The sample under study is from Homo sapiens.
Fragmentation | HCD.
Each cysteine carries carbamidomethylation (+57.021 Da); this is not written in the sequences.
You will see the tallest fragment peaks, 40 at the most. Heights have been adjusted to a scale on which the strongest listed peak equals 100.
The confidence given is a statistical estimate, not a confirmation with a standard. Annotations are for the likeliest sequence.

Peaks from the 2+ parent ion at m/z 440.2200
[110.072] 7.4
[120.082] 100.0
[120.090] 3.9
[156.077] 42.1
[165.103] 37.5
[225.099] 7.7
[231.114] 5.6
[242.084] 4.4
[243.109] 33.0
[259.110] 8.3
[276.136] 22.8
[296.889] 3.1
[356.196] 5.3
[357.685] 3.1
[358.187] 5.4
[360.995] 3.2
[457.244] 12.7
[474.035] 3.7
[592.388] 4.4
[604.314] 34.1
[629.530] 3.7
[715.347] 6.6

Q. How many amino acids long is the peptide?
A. 7 residues.

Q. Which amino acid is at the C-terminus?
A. Histidine [H].

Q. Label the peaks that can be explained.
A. imm. H at 110.07 | imm. F at 120.08 | y1 at 156.08 | y2-H2O at 225.10 | y2 at 243.11 | b2-NH3 at 259.11 | b2 at 276.14 | y3 at 356.20 | y6-H2O++ at 357.69 | y4 at 457.24 | y5 at 604.31 | y6-NH3 at 715.35

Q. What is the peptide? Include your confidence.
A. FQFTLSH
Confidence: high

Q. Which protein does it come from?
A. PIH1 domain-containing protein 2 (PIH1D2, Q8WWB5), residues 140 to 146.

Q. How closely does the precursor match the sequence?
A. Since the calculated m/z is 440.2216, the error works out to -3.6 ppm.

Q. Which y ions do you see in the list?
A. y1, y2, y3, y4 and y5.